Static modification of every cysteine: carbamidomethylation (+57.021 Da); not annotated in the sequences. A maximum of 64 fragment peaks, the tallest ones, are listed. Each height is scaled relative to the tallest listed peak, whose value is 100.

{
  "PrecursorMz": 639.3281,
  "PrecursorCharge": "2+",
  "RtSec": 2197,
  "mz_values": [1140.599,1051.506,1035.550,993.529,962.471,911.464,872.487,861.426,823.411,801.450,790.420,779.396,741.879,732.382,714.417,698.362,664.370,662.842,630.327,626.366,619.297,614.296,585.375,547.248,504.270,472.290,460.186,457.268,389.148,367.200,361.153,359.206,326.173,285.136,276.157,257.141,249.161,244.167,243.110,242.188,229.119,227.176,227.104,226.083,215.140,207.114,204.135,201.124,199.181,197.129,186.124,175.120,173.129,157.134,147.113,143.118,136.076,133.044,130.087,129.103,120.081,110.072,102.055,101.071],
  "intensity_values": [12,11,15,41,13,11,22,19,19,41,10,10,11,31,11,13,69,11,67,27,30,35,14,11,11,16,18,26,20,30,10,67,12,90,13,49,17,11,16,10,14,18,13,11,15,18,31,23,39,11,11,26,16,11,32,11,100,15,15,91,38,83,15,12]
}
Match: QNYASELIPSR (almost certain)
Formula: C55H88N16O19; Error: +0.4 ppm; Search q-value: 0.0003; Measured neutral mass: 1276.642 Da; Stretches of unproven order: Q1-N2, P9-S10
Fragment matches: y1 at 175.120 | y3 at 359.206 | y4 at 472.290 | y5 at 585.375 | y6 at 714.417 | y7 at 801.450 | y8 at 872.487 | y9 at 1035.550 | b2 at 243.110 | b2-NH3 at 226.083 | b3-NH3 at 389.148 | b4-NH3 at 460.186 | a1 at 101.071 | p-H2O(2+) at 630.327 | E immonium at 102.055 | Y immonium at 136.076

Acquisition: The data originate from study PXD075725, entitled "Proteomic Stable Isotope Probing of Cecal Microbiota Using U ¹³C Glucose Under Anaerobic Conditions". Recorded for this sample: organism: mouse cecal microbiota; treatment: 100% U-13C glucose labelling; medium: deoxygenated M9 medium with 0.3 g/L sodium thioglycolate; setting: anaerobic incubation. Digest: trypsin. Measured on Orbitrap Fusion Lumos (HCD).